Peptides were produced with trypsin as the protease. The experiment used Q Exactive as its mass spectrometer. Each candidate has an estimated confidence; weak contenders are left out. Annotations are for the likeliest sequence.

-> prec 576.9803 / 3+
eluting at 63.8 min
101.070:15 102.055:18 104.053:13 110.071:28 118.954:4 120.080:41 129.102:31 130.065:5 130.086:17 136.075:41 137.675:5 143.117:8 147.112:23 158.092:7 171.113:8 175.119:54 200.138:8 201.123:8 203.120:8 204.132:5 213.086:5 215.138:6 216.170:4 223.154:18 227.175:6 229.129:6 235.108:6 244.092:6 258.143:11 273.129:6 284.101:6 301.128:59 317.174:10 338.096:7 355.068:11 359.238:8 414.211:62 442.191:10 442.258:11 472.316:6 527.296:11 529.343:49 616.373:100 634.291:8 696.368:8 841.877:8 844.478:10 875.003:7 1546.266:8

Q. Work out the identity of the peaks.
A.
175.119: y1
359.238: y3
472.316: y4
529.343: y5
616.373: y6
844.478: y8
301.128: b2
414.211: b3
527.296: b4
158.092: y1-NH3
229.129: y2-NH3
273.129: a2
143.117: internal-GI-CO
171.113: internal-GI
201.123: internal-LS
215.138: internal-LT
227.175: internal-IL
244.092: internal-QD
258.143: internal-LSG
101.070: imm(Q)
102.055: imm(E)
110.071: imm(H)
136.075: imm(Y)

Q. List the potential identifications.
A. YHILTEQDLSGILAR (almost certain, 99%)

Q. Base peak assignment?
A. m/z 616.373 corresponds to y6, i.e. the last 6 residues (SGILAR), charge 1+.

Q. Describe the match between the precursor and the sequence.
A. By calculation the m/z is 576.9808, which means an error of -0.9 ppm.

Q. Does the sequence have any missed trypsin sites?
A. Zero missed sites.

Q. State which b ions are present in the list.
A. b2, b3 and b4.